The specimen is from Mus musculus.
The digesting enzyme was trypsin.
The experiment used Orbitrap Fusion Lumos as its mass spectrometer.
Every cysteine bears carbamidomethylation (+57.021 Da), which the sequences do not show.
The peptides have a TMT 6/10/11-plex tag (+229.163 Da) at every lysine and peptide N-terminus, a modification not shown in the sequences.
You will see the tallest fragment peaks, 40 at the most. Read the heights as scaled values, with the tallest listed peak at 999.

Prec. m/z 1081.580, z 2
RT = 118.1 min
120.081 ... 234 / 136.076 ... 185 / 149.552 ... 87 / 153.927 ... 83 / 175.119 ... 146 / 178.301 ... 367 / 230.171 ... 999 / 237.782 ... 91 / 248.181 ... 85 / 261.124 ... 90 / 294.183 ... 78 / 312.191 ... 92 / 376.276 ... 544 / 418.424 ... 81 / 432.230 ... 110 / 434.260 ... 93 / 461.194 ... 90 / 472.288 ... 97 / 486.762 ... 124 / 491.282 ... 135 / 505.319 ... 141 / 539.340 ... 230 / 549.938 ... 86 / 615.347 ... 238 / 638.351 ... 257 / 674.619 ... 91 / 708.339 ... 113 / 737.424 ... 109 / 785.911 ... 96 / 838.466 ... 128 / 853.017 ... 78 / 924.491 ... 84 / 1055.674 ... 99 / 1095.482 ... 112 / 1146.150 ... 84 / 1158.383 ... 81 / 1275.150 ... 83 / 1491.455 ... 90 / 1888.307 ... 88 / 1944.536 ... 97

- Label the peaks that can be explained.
  120.08,F immonium
230.17,cleaved tag
376.28,y1
434.26,b2
491.28,b3
505.32,y2
638.35,b4
737.42,b5
838.47,b6

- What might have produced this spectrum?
  GFGFVTFESEDIVEK, probability 0.99

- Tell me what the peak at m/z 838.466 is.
  m/z 838.466 is identified as b6, representing the first 6 residues (GFGFVT), charge 1+.

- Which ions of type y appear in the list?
  y1 and y2.

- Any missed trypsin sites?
  Missed cleavages: none.